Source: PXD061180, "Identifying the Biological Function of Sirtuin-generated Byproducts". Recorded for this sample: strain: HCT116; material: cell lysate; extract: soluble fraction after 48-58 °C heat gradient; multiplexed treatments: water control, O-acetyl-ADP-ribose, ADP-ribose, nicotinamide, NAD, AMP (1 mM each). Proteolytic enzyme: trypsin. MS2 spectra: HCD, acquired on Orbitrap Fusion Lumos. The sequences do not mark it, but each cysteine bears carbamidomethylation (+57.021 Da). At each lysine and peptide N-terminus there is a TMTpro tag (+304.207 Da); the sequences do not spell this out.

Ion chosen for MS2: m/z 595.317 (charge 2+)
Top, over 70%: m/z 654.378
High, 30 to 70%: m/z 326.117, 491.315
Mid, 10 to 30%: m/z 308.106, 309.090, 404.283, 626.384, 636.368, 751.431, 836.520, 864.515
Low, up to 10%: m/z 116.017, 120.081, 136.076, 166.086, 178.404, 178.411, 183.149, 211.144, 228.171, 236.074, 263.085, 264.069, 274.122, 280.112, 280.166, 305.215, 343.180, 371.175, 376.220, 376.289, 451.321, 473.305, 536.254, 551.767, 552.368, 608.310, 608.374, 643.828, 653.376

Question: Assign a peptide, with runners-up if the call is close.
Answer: VSYPLCF
Confidence in the match: very strong

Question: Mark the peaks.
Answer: 166.086 (y1); 326.117 (y2); 536.254 (y4); 404.283 (b1); 491.315 (b2); 654.378 (b3); 751.431 (b4); 864.515 (b5); 308.106 (y2-H2O); 473.305 (b2-H2O); 636.368 (b3-H2O); 376.289 (a1); 626.384 (a3); 836.520 (a5); 183.149 (PL-CO internal); 211.144 (PL internal); 274.122 (LC internal); 371.175 (PLC internal); 120.081 (imm F); 136.076 (imm Y); 305.215 (intact tag)

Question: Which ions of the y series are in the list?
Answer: y1, y2 and y4.

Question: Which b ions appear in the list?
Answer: b1, b2, b3, b4 and b5.

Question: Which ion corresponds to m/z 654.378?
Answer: The peak at m/z 654.378 is the ion b3, which here means the first 3 residues (VSY), charge 1+.

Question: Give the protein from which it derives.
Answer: Glia maturation factor beta (GMFB, P60983), residues 82 to 88 (not unique: other genes encoding it, 1).